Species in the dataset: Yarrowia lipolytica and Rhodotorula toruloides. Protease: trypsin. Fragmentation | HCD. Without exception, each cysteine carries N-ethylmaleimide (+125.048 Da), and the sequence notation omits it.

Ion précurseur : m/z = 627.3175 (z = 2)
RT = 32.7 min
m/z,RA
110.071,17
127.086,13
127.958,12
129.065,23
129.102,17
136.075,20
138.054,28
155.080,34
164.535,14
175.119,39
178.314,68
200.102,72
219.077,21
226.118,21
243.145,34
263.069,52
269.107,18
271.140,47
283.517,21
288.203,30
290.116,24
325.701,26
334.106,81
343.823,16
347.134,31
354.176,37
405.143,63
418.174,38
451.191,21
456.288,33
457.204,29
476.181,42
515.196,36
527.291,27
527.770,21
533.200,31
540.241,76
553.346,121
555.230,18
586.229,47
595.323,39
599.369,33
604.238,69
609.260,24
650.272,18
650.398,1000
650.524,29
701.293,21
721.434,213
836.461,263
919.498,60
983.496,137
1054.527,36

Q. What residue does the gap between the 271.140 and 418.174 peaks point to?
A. The difference is 147.034, which corresponds to methionine (M) with oxidation, residue mass 147.035.

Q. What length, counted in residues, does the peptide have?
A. 13 residues in total.

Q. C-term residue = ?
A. R, arginine.

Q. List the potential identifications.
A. GAAAM[Oxidation]DAPPPALR (high)

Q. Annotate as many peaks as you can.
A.
b_2	129.065
y_1	175.119
b_3	200.102
int(AM[Oxidation])	219.077
a_4	243.145
int(M[Oxidation]D)	263.069
b_4	271.140
y_2	288.203
int(AAM[Oxidation])	290.116
y_6++	325.701
int(AM[Oxidation]D)	334.106
b_5-CH4SO	354.176
int(AAM[Oxidation]D)	405.143
b_5	418.174
y_4	456.288
b_6-H2O	515.196
y_10++	527.770
b_6	533.200
b_7-CH4SO	540.241
y_5	553.346
b_7-H2O	586.229
b_7	604.238
y_6	650.398
b_8	701.293
y_7	721.434
y_8	836.461
y_9-CH4SO	919.498
y_9	983.496
y_10	1054.527

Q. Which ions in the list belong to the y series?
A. y1, y2, y4, y5, y6, y7, y8, y9 and y10.

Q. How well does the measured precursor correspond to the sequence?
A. Error -2.4 ppm vs. calculated m/z 627.3190.